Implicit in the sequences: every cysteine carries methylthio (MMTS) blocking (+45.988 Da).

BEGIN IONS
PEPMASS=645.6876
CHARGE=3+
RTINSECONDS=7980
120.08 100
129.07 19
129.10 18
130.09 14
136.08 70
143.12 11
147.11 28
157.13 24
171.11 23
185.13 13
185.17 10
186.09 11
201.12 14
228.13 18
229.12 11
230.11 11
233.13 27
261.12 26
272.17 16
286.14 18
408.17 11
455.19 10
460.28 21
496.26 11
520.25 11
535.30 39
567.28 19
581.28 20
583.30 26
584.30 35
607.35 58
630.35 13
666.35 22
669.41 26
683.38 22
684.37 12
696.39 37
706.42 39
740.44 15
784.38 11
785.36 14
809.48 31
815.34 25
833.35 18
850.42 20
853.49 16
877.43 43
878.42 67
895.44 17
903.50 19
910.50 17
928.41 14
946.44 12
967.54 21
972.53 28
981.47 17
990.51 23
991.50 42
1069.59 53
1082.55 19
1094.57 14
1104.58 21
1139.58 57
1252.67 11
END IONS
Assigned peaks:
y1 +K 147.11
y4 +ALE 460.28
y5 +F 607.35
y6 +V 706.42
y8 +GF 910.50
y9 +G 967.54
y11 +GD 1139.58
y12 +I 1252.67
b2 +LN 228.13
b6 584.30
b7 +V 683.38
b9 +IG 853.49
b12 +DGG 1082.55
y1-H2O 129.10
y1-NH3 130.09
b6-NH3 567.28
b7-NH3 666.35
internal GEV 286.14
Imm-F 120.08
Call: LNAGEVVIGDGGFVFALEK - 0.90
Mods: none; Error: +13.4 ppm; Explained intensity: 36%; Precursor neutral mass: 1934.041 Da; Residues the ladder does not order: L1-N2, A3-V6, A16-E18

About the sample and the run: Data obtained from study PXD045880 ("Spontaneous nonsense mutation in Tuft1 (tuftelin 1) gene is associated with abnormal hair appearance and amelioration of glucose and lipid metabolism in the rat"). organism=Rattus norvegicus. Protein cleavage by trypsin. The spectra come from Orbitrap Exploris 480, and fragmentation was by HCD.